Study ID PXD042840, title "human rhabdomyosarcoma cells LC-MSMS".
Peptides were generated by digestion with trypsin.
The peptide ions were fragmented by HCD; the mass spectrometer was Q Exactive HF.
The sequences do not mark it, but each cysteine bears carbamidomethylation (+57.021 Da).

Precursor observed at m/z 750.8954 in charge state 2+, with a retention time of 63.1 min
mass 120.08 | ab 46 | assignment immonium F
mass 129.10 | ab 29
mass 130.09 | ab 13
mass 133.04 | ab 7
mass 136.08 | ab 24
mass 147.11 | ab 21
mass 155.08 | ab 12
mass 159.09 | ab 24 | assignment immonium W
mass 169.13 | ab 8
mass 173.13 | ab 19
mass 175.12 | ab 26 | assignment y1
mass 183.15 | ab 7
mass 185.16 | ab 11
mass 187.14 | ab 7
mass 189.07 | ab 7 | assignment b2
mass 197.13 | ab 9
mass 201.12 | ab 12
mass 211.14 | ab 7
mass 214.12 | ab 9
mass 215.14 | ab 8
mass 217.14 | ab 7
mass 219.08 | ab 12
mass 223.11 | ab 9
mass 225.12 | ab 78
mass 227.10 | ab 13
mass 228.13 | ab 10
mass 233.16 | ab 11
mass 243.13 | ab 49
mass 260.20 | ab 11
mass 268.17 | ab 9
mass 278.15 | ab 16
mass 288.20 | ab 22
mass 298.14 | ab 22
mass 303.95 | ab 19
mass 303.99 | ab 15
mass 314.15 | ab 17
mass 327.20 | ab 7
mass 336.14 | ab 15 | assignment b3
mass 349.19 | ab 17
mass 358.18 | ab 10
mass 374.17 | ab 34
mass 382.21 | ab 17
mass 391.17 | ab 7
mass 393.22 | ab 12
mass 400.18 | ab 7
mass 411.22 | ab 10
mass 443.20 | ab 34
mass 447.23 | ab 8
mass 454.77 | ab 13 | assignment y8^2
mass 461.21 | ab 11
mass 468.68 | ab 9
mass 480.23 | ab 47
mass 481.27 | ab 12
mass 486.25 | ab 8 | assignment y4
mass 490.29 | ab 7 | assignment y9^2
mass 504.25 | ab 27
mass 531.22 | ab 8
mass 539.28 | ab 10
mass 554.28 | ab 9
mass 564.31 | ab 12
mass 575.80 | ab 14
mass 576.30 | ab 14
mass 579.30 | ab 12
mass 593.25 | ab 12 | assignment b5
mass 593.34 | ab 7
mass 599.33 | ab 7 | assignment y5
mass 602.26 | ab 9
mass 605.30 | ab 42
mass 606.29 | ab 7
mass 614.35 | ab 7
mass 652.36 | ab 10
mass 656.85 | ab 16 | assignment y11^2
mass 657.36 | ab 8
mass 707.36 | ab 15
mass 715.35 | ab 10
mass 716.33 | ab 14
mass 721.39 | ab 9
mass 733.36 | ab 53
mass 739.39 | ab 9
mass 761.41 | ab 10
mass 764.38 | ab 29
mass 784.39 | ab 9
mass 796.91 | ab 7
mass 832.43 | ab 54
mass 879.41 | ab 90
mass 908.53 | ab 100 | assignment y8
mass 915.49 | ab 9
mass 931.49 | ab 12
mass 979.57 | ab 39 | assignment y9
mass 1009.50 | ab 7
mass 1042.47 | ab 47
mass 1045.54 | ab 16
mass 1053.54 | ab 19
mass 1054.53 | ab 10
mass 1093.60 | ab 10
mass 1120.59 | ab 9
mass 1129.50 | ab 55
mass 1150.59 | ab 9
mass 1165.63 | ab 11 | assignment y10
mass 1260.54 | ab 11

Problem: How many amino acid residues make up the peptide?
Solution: 13 residues long.

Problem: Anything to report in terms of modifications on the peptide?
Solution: No.

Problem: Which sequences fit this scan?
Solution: MGFWAPLVLSHSR (confidence 99%)

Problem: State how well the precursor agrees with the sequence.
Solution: Calculated m/z 750.8926 implies an error of +3.7 ppm.

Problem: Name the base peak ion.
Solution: The peak at m/z 908.53 is the ion y8, which here means the last 8 residues (PLVLSHSR), charge 1+.

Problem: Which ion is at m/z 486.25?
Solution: m/z 486.25 represents y4, namely the last 4 residues (SHSR), charge 1+.